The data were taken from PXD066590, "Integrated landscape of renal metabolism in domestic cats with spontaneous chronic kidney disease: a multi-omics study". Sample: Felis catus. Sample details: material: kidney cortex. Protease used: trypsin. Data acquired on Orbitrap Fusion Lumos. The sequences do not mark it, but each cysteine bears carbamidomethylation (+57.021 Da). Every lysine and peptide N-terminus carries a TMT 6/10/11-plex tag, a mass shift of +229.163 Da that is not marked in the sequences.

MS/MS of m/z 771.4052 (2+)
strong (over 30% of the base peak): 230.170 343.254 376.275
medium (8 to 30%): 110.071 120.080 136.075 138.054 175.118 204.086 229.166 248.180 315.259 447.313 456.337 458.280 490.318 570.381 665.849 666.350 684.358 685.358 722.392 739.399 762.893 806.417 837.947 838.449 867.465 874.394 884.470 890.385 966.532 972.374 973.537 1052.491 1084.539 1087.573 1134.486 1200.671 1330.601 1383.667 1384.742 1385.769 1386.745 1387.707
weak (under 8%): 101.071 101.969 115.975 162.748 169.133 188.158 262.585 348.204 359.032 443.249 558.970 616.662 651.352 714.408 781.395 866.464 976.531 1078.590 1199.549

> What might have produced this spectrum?
LDMFSNDNK, 98%

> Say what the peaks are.
120.080 F immonium; 230.170 tag ion; 315.259 a1; 343.254 b1; 376.275 y1; 458.280 b2; 490.318 y2; 762.893 precursor-NH3^2; 806.417 y5; 1052.491 b7; 1199.549 y8

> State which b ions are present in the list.
b1, b2 and b7.

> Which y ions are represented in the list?
y1, y2, y5 and y8.

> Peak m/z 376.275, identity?
You are looking at y1 at m/z 376.275, which corresponds to the last residue (K), charge 1+.